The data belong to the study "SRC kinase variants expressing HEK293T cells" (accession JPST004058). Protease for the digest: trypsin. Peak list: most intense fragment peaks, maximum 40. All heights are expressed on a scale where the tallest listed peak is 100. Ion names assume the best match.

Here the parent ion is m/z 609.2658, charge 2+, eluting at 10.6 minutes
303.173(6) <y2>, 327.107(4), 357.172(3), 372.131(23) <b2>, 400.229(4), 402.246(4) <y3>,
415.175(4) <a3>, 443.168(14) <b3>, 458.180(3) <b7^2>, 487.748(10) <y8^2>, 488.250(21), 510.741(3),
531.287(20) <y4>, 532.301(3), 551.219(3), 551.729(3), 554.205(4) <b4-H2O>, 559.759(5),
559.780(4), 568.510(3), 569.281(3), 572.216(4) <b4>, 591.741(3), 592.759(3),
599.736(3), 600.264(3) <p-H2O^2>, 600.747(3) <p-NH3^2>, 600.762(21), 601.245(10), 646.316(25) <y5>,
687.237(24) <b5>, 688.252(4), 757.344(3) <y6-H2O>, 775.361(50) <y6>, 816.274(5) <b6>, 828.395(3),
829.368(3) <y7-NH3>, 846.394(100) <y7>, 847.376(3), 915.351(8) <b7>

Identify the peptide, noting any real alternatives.
Y(ph)KAEDEVQR
Confidence: 99%